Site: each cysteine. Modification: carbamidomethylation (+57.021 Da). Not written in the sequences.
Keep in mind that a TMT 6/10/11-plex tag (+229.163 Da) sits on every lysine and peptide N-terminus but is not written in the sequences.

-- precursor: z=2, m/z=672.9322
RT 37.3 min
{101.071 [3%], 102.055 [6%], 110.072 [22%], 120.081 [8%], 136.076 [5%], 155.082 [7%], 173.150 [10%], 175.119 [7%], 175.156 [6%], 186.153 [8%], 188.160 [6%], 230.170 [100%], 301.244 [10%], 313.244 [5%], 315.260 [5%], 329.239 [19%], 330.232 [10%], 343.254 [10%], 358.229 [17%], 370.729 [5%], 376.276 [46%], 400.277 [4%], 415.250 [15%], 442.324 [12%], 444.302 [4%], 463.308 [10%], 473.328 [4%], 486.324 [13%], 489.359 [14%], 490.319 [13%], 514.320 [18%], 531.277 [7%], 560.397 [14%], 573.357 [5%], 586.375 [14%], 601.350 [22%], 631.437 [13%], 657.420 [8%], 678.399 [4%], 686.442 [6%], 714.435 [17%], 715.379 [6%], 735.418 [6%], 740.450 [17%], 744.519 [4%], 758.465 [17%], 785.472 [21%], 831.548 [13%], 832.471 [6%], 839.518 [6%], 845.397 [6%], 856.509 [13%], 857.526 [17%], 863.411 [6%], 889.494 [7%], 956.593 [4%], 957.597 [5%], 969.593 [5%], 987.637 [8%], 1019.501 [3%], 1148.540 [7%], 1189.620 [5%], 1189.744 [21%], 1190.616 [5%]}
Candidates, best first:
  QGVSLAALK | 0.99
Modifications: only the fixed ones | Monoisotopic mass: 1343.8542 Da | Cleavages seen: 8 of 8 | From protein: Histone H1 (si:dkey-261m9.12, E7F5A4) | Organism: Danio rerio | Order not fixed by the main ion series: none
Fragment matches: 101.071 -> Q immonium | 230.170 -> whole tag | 330.232 -> a1 | 358.229 -> b1 | 376.276 -> y1 | 415.250 -> b2 | 486.324 -> a3 | 489.359 -> y2 | 514.320 -> b3 | 560.397 -> y3 | 573.357 -> a4 | 601.350 -> b4 | 631.437 -> y4 | 686.442 -> a5 | 714.435 -> b5 | 744.519 -> y5 | 785.472 -> b6 | 831.548 -> y6 | 856.509 -> b7 | 969.593 -> b8 | 987.637 -> y8

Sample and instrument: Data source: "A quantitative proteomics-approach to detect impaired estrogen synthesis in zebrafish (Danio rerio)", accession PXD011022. Derived from Danio rerio. Sample details: material: testis; time: 21 days exposure. The proteins were cleaved with trypsin. Acquisition was done on Q Exactive.